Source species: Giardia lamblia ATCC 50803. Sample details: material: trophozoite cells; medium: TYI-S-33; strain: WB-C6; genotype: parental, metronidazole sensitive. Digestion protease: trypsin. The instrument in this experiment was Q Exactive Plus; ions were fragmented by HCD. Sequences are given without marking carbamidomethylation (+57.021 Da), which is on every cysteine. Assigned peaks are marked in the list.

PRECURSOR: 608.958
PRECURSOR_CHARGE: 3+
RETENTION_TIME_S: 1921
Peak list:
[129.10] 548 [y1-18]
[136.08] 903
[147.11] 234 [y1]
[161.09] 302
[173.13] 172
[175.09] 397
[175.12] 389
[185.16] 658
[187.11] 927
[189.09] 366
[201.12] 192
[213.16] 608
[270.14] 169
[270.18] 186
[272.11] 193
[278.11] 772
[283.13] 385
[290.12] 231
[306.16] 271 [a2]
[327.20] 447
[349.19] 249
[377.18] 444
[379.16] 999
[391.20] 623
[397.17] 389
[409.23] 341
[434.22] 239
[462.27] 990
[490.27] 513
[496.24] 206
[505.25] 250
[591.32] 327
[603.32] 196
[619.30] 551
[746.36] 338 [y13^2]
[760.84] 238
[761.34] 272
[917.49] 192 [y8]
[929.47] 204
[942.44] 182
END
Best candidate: FWNGCDKPTSEEVKK - about even, 60%